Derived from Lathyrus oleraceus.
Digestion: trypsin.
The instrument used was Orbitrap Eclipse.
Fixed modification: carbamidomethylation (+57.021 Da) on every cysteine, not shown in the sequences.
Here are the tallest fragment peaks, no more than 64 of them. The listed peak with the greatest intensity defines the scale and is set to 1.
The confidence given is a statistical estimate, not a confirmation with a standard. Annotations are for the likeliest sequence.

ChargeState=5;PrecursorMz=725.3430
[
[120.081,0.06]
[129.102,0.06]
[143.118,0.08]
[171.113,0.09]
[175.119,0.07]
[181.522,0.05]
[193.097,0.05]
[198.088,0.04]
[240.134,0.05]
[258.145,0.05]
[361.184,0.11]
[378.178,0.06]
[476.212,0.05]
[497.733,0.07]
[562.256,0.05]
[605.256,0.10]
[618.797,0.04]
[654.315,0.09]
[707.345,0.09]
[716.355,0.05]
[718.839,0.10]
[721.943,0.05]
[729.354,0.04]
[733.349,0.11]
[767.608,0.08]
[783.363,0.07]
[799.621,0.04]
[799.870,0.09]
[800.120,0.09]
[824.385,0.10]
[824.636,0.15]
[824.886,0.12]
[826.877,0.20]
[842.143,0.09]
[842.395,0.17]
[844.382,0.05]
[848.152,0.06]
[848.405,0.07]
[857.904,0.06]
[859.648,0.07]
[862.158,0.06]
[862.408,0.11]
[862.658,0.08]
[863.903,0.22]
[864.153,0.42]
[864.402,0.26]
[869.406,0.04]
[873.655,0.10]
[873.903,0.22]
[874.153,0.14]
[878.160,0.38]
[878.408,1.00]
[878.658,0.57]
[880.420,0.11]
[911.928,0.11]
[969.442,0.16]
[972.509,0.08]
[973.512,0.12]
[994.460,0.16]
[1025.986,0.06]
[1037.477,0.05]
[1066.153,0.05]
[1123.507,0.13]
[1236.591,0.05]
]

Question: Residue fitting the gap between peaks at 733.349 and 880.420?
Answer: The gap amounts to 147.071; the matching residue is phenylalanine (F) at residue mass 147.068.

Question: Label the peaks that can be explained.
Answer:
- 175.119: y1 +R
- 361.184: y3 +GE
- 476.212: y4 +D
- 605.256: y5 +E
- 733.349: y6 +K
- 880.420: y7 +F
- 994.460: y8 +N
- 497.733: y8^2+
- 1123.507: y9 +E
- 562.256: y9^2+
- 1236.591: y10 +L
- 618.797: y10^2+
- 654.315: y11^2+ +A
- 718.839: y12^2+ +E
- 783.363: y13^2+ +E
- 826.877: y14^2+ +S
- 911.928: y16^2+ +GI
- 969.442: y17^2+ +D
- 1025.986: y18^2+ +I
- 171.113: b2 +LG
- 258.145: b3 +S
- 862.408: y7-18
- 240.134: b3-18
- 143.118: a2
- 721.943: prec-17^5+
- 120.081: F immonium

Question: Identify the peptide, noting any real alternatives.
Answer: LGSAVEERPENKDM(ox)IDGISEEALENFKEDGER
Match probability: 0.99
Alternative assignments: n/a